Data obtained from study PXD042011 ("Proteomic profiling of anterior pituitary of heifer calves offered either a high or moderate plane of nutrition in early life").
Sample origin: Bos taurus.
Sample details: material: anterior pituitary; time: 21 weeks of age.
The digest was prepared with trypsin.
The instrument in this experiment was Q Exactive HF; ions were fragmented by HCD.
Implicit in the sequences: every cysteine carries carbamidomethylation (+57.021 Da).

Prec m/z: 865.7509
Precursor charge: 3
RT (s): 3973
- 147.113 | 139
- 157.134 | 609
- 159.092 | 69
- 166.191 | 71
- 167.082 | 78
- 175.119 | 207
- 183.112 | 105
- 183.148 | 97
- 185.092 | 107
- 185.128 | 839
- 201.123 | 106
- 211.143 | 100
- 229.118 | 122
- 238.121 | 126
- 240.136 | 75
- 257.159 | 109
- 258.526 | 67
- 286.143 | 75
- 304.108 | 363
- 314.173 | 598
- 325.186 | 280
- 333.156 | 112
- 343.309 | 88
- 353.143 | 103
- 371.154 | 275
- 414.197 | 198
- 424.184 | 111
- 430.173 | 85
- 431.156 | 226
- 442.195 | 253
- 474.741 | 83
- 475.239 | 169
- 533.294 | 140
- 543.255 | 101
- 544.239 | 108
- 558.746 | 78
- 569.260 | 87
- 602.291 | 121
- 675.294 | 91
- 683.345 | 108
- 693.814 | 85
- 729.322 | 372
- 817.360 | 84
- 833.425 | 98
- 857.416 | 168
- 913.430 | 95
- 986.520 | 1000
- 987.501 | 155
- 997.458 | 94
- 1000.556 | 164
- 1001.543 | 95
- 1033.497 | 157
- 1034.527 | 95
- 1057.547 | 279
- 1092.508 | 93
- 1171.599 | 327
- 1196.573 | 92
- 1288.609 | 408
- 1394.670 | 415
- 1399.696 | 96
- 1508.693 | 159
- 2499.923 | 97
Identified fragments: y1 +R at 175.12, y3 +YH at 475.24, y3^2 at 238.12, y7 at 833.43, y9 +EA at 1033.50, y10 +Y at 1196.57, y12 +PT at 1394.67, y13 +N at 1508.69, b2 +AL at 185.13, b3 +E at 314.17, b13 at 1399.70, a2 at 157.13, int. PIN at 325.19
Candidate peptides:
  ALEVGYEDPINPTYEATSAVYHR - 90%
Mods: none
Matched intensity: 33%
Backbone bonds with an ion: 9 of 22
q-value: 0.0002
Protein's organism: Bos taurus
Measured neutral mass: 2594.231 Da
Residues the ladder does not order: A1-L2, V4-I10, P12-T13, E15-A16, T17-V20, Y21-H22